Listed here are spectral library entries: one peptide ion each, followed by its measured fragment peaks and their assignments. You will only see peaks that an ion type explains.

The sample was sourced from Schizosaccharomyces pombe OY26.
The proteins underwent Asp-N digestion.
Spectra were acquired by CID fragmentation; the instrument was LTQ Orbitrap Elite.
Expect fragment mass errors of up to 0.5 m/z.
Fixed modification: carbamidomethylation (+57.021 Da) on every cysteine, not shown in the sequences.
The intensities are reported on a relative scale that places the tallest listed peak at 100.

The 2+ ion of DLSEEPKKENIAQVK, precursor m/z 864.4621
427.1 11 b_4-H2O
445.2 15 b_4 or y_4
556.1 9 b_5-H2O
578.1 39 y_10++
672.4 15 y_6
707.0 8 y_12++
750.6 44 y_13++
781.4 10 b_7-H2O
801.3 31 y_7
802.4 8 y_7 isotope
807.2 84 y_14++
909.5 24 b_8-H2O
929.5 24 y_8
930.5 11 y_8 isotope
1056.5 11 b_9
1137.5 12 y_10-NH3
1154.6 100 y_10
1155.6 53 y_10 isotope
1170.4 8 b_10
1283.7 17 y_11
1284.6 11 y_11 isotope
1354.6 12 b_12
1482.7 8 b_13
Certainty: 99%

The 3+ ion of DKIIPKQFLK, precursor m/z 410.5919
147.0 12 y_1
226.1 33 b_2-H2O
244.1 9 b_2
284.0 20 b_5++
339.2 17 b_3-H2O or b_6-H2O++
357.2 17 b_3
372.4 100 y_9+++
380.9 67 y_6++
437.6 25 y_7++
452.2 9 b_4-H2O
470.3 28 b_4
494.0 50 y_8++
517.3 9 y_4-H2O
535.3 26 y_4
760.4 28 y_6
761.5 11 y_6 isotope
Certainty: 99%

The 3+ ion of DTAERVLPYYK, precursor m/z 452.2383
189.0 3 a_2
217.0 4 b_2
285.7 7 y_4++
336.6 4 b_6++
384.1 10 b_7-H2O++
393.2 12 b_7++
414.0 2 y_10+++
417.2 3 b_4
470.0 2 y_7++
534.2 9 y_8++
570.1 100 y_4 or y_9++
672.3 7 b_6
673.4 2 b_6 isotope
Certainty: 99%

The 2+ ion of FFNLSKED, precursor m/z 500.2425
245.1 11 y_2-H2O
267.1 53 a_2
295.1 31 b_2
391.1 14 y_3 or b_3-H2O
409.2 22 b_3
410.2 8 b_3 isotope
434.0 13 b_7++
460.2 7 y_4-H2O
522.2 13 b_4
591.3 29 y_5
687.4 10 y_6-H2O
688.3 11 y_6-NH3
705.4 100 y_6
706.3 33 y_6 isotope
866.5 10 b_7
Certainty: 99%